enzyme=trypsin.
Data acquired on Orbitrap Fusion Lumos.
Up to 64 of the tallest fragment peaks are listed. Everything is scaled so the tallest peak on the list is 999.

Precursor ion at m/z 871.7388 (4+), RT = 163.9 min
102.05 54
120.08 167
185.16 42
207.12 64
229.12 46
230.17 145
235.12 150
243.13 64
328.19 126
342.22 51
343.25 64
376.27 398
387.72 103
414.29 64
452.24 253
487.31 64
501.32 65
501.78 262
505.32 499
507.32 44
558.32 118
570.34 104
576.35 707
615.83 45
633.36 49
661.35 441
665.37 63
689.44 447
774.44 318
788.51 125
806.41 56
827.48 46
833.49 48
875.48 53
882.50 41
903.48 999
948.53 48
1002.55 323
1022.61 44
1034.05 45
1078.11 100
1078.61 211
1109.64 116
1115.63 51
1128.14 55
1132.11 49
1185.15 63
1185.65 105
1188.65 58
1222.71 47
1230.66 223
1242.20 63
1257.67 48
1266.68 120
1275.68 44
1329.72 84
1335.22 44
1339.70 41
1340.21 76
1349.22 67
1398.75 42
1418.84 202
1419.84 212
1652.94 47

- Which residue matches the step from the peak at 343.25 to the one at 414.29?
  The residue mass of alanine (A) is 71.04, which matches the gap of 71.04.

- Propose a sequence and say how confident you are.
  #1 [TMT6plex]-IASC[Carbamidomethyl]LEVLDVFLNQPHPVLSSFVLAEK[TMT6plex]	0.99

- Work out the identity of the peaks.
  102.05 imm(E)
120.08 imm(F)
207.12 internal PH-CO
229.12 internal EV
230.17 intact tag
235.12 internal PH
243.13 internal LE
328.19 internal VLD
343.25 b1
376.27 y1
414.29 b2
487.31 y2-H2O
501.32 b3
505.32 y2
576.35 y3
633.36 a4
661.35 b4
689.44 y4
774.44 b5
788.51 y5
875.48 a6
882.50 y14-NH3(2+)
903.48 b6
1002.55 b7
1022.61 y7
1078.11 y17(2+)
1078.61 y17(2+) isotope
1109.64 y8
1115.63 b8
1185.15 y19(2+)
1185.65 y19(2+) isotope
1222.71 y9
1230.66 b9
1266.68 b21-NH3(2+)
1329.72 b10
1339.70 b22-H2O(2+)
1340.21 b22-NH3(2+)
1418.84 y11
1419.84 y11 isotope
1652.94 y13